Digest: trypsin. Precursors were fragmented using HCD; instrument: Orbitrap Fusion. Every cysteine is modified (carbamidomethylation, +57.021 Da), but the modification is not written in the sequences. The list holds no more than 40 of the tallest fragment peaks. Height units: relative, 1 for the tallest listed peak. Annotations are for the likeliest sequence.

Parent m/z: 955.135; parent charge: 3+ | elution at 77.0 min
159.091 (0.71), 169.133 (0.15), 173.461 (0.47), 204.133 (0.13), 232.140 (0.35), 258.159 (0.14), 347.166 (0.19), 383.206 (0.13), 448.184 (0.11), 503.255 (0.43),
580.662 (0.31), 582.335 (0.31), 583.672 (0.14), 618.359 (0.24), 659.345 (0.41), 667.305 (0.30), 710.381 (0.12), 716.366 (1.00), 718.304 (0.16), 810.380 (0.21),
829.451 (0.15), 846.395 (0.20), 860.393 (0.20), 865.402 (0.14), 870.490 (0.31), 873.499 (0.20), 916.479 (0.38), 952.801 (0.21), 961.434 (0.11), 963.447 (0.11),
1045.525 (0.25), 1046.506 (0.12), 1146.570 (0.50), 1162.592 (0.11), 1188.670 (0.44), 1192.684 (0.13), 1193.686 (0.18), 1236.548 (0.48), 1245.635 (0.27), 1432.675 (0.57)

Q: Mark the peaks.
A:
mz,ion
232.14,y2
347.17,y3
503.26,y5
659.35,y7
716.37,y8
829.45,y9
916.48,y10
1045.53,y11
1146.57,y12
1245.64,y13
846.40,b7
1236.55,b11
1432.68,b13
383.21,int. PVW
159.09,Imm-W

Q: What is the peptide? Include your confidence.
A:
1. TPEYNQIFAGDPVWVTESIGGVGVDGR [near certain, 99%]

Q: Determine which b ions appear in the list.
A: b7, b11 and b13.